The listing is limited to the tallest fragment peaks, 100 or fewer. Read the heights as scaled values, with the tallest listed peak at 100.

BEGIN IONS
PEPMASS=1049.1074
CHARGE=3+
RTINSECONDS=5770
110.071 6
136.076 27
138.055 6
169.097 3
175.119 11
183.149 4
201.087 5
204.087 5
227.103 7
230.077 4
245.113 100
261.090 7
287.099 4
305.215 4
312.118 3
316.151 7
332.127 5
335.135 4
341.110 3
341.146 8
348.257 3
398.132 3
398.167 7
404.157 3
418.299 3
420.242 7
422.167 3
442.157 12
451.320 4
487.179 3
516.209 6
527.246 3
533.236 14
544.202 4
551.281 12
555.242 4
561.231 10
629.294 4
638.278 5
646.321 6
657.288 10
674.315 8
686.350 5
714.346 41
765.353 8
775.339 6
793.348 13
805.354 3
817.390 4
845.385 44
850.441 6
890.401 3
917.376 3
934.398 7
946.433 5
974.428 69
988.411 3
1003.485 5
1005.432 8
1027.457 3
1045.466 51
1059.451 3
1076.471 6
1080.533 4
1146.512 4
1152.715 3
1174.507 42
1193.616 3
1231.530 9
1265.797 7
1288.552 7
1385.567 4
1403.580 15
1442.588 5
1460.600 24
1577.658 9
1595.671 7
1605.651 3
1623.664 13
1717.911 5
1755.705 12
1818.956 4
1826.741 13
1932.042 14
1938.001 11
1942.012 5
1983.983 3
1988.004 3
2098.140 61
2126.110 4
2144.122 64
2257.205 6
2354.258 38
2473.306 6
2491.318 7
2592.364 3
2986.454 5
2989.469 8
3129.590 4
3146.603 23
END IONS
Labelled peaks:
136.076: Imm-Y
169.097: internal-AP
201.087: internal-EA
227.103: y2-H2O
230.077: internal-GGD
245.113: y2
261.090: internal-ME
287.099: internal-GGDG
305.215: cleaved tag
316.151: y3
332.127: internal-MEA
335.135: internal-NGY
341.146: internal-PEN
398.167: internal-PENG
420.242: b1
551.281: b2
561.231: internal-PENGY
674.315: internal-PENGYL
686.350: a3
714.346: b3
817.390: a4
845.385: b4
946.433: a5
974.428: b5
1027.457: b6-H2O
1045.466: b6
1076.471: y10-H2O
1146.512: a7
1174.507: b7
1231.530: b8
1288.552: b9
1385.567: b10-H2O
1403.580: b10
1442.588: b11-H2O
1460.600: b11
1595.671: a12
1605.651: b12-H2O
1623.664: b12
ID: [TMTpro]-DMYMEAEGGDGYMAPENGYLMEAAPE (99%)
Elemental formula: C128[13C]7H198N28[15N]2O48S4; Precursor error: -0.9 ppm; Backbone bonds with an ion: 14 of 25; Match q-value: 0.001

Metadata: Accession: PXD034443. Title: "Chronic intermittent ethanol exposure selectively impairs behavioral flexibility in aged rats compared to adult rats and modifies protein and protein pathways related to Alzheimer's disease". Source organism: Rattus norvegicus. Sample conditions: material: hippocampus; time: aged (70 weeks old at start); tmt mix: ethanol gavage and water gavage rats; fraction: 4. For digestion, trypsin was used. Recorded on Q Exactive HF.